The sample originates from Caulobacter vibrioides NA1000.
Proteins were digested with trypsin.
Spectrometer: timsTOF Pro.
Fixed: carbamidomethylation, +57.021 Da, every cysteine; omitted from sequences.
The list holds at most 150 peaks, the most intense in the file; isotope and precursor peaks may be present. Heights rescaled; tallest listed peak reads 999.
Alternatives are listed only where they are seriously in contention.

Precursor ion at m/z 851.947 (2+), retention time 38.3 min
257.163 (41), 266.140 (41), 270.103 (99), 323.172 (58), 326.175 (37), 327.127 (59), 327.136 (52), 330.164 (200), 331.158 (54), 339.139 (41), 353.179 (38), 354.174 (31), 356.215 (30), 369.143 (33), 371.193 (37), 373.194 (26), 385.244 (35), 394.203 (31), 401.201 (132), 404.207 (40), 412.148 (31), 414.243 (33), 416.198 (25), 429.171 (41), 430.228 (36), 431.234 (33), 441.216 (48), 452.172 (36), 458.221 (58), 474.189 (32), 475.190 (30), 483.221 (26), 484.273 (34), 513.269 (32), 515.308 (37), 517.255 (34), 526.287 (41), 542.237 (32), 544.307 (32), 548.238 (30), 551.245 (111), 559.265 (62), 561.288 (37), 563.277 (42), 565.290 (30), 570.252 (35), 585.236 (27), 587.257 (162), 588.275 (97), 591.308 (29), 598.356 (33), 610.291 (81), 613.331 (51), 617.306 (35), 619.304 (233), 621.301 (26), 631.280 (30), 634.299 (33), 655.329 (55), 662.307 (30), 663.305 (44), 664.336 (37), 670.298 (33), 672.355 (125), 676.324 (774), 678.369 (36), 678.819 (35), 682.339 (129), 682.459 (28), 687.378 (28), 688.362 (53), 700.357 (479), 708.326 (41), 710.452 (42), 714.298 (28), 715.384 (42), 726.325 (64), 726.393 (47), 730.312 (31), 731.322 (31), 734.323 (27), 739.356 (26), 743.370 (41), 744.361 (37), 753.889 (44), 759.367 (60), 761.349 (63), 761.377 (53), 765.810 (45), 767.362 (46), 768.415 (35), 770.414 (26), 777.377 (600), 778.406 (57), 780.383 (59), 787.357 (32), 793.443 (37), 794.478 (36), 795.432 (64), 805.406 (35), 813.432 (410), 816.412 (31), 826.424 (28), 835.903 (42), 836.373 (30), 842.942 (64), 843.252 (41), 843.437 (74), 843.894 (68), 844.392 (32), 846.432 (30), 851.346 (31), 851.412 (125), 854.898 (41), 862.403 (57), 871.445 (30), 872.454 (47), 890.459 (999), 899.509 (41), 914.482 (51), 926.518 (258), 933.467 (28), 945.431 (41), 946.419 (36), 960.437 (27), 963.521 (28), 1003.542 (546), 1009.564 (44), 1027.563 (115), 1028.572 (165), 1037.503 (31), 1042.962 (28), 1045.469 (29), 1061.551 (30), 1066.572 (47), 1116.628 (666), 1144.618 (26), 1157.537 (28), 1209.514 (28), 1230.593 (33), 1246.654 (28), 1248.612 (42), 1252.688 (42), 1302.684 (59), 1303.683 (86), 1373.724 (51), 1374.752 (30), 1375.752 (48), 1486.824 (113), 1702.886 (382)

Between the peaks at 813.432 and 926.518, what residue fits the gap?
For a gap of 113.086, the match is leucine or isoleucine (L/I), with residue mass 113.084.

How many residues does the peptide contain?
It has 17 residues.

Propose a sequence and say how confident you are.
* SEIAGELILTGGTDAQK (99%)

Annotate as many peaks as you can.
y6 = 619.304, y7 = 676.324, y8 = 777.377, y9 = 890.459, y10 = 1003.542, y11 = 1116.628, y13 = 1302.684, y14 = 1373.724, y14++ = 687.378, y15 = 1486.824, b3 = 330.164, b4 = 401.201, b5 = 458.221, b6 = 587.257, b7 = 700.357, b8 = 813.432, b9 = 926.518, b10 = 1027.563, y2-H2O = 257.163, y8-H2O = 759.367, y9-H2O = 872.454, y14-H2O++ = 678.369, b7-H2O = 682.339, b8-H2O = 795.432, b10-H2O = 1009.564, b11-H2O = 1066.572, a5 = 430.228, a7 = 672.355, parent-H2O++ = 842.942, parent-NH3++ = 843.437, parent = 1702.886, internal ELI = 356.215, internal EIAG = 371.193, internal ILTG = 385.244, y13 13C = 1303.683

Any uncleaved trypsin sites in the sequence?
No.

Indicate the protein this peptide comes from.
Acyl-CoA dehydrogenase (CCNA_03184, A0A0H3CAZ0), residues 263 to 279.